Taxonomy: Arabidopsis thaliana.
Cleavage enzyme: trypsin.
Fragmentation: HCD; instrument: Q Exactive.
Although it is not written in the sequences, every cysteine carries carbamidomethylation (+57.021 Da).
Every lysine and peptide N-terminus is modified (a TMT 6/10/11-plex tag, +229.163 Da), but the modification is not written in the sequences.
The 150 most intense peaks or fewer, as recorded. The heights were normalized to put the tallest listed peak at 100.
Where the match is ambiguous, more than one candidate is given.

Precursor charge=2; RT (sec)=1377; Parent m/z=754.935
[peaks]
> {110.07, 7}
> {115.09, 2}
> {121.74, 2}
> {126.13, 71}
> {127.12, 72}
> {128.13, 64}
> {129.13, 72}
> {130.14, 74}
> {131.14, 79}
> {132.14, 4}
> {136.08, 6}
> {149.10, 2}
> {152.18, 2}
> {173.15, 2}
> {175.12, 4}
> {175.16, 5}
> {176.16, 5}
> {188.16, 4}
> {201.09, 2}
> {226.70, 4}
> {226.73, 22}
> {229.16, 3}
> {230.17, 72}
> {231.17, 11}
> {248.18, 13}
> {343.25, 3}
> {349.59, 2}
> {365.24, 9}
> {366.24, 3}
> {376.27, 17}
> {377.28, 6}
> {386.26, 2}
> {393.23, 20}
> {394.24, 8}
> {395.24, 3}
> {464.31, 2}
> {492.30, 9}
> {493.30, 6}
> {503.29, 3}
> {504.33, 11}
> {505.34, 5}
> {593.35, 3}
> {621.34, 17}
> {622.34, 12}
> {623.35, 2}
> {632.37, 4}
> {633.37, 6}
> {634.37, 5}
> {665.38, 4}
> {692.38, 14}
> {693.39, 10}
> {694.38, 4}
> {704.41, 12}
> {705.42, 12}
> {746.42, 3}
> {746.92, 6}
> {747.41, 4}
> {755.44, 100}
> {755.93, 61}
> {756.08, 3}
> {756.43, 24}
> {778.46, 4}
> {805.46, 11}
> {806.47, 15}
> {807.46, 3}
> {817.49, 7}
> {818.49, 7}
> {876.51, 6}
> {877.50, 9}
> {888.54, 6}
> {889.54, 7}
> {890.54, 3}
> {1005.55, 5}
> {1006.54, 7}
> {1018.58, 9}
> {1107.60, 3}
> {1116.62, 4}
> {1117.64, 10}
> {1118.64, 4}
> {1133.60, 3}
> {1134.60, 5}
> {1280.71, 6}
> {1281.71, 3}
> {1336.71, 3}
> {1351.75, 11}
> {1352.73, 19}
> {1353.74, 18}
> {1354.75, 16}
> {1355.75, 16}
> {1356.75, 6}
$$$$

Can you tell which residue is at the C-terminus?
K (lysine).

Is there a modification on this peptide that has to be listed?
Nope.

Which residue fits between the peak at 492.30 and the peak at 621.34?
The match is glutamate (E): gap 129.04, residue mass 129.04.

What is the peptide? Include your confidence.
1) YVEALAEQK	confident

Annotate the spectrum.
126.13,tag reporter
127.12,tag reporter
128.13,tag reporter
129.13,tag reporter
130.14,tag reporter
131.14,tag reporter
132.14,tag reporter iso1
136.08,imm(Y)
230.17,cleaved tag
231.17,cleaved tag iso1
365.24,a1
366.24,a1 iso1
376.27,y1
377.28,y1 iso1
393.23,b1
394.24,b1 iso1
395.24,b1 iso2
464.31,a2
492.30,b2
493.30,b2 iso1
504.33,y2
505.34,y2 iso1
593.35,a3
621.34,b3
622.34,b3 iso1
623.35,b3 iso2
633.37,y3
634.37,y3 iso1
692.38,b4
693.39,b4 iso1
694.38,b4 iso2
704.41,y4
746.42,parent-17^2+
746.92,parent-17^2+ iso1
805.46,b5
817.49,y5
818.49,y5 iso1
876.51,b6
888.54,y6
1005.55,b7
1133.60,b8
1134.60,b8 iso1

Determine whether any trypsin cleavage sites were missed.
No missed sites.

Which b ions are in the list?
b1, b2, b3, b4, b5, b6, b7 and b8.